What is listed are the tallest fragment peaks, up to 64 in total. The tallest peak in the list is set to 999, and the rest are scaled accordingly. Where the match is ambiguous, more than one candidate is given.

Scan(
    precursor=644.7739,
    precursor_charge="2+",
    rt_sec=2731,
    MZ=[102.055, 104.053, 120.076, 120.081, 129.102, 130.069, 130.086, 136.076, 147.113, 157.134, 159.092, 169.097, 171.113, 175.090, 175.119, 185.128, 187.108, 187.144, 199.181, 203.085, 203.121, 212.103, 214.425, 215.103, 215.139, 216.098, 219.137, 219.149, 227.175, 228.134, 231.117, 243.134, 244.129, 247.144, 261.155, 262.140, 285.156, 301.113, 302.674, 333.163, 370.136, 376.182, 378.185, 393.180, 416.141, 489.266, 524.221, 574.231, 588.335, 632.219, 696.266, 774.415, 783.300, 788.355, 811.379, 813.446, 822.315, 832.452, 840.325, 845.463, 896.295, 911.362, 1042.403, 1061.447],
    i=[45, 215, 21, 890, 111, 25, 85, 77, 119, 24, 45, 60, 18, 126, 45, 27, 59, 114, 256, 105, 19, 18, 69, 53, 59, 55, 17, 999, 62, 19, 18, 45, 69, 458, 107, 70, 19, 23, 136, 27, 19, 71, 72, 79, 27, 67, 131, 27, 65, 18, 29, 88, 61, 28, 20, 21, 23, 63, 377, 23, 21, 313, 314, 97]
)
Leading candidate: FVMAGSGDMMDK
Posterior probability: 99%
Error: +2.7 ppm | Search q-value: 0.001
Assignments: y1 = 147.113; y2 = 262.140; y3 = 393.180; y4 = 524.221; y6 = 696.266; y7 = 783.300; y8 = 840.325; y9 = 911.362; y10 = 1042.403; b2 = 247.144; b3 = 378.185; y1-H2O = 129.102; y1-NH3 = 130.086; y2-H2O = 244.129; y8-H2O = 822.315; a2 = 219.149; int MA-CO = 175.090; int MA = 203.085; int VM-CO = 203.121; int AGS = 216.098; int VM = 231.117; imm M = 104.053; imm F = 120.081

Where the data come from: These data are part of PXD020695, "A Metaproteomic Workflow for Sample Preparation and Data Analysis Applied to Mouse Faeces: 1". The sample: organism: mouse gut metagenome; material: faeces. Digestion enzyme: trypsin. Which instrument and fragmentation? Q Exactive HF and HCD.